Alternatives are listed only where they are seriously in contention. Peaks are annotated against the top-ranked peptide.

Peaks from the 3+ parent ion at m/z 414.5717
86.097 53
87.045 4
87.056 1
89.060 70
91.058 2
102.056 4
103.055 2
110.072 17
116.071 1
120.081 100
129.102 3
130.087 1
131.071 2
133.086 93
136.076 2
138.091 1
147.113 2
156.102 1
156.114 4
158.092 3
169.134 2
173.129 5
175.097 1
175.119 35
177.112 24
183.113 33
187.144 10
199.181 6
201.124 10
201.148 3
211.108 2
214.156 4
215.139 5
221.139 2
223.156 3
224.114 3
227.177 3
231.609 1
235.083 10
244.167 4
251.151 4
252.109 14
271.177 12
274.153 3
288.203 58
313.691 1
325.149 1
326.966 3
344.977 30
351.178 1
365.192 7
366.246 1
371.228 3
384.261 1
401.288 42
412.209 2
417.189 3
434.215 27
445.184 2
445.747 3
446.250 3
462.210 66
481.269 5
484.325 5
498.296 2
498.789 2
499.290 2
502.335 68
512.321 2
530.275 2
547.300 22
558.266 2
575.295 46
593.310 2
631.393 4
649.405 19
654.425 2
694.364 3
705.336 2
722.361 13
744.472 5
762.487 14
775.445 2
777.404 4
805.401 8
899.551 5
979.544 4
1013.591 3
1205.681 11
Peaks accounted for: imm(L/I) = 86.097 | imm(N) = 87.056 | a1 = 102.056 | imm(H) = 110.072 | imm(F) = 120.081 | y1-NH3 = 158.092 | y1 = 175.119 | internal TI-CO = 187.144 | internal II-CO = 199.181 | a2 = 201.124 | y3^2 = 201.148 | b2-H2O = 211.108 | internal TI = 215.139 | internal HL-CO = 223.156 | internal NH-CO = 224.114 | internal II = 227.177 | b4-H2O^2 = 231.609 | internal HL = 251.151 | internal NH = 252.109 | y2-NH3 = 271.177 | y2 = 288.203 | b3-H2O = 325.149 | internal VNH = 351.178 | internal NHL = 365.192 | y3-NH3 = 384.261 | y3 = 401.288 | b7-H2O^2 = 412.209 | b4-H2O = 462.210 | y4-H2O = 484.325 | y8-H2O^2 = 498.296 | y8-NH3^2 = 498.789 | y8-NH3^2 M+1 = 499.290 | y4 = 502.335 | b5-H2O = 575.295 | b5 = 593.310 | y5-H2O = 631.393 | y5 = 649.405 | b6-H2O = 722.361 | y6-H2O = 744.472 | y6 = 762.487 | y7 = 899.551 | y8 = 1013.591
Putative peptide: EVNHLFTIIR (confidence 0.99)
Mods: none | Calculated mass: 1240.6928 Da | Explained intensity: 61% | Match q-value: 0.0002 | Observed mass: 1240.693 Da | Residues the ladder does not order: E1-V2

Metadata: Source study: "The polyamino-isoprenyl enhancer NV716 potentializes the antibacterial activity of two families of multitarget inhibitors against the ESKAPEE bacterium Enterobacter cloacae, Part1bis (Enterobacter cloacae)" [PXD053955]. Biological source: Enterobacter cloacae. Protease for the digest: trypsin. Measurements were performed with Q Exactive Plus as the instrument. The peak lists were processed by MaxQuant, which moves fragments of known charge to their 1+ m/z.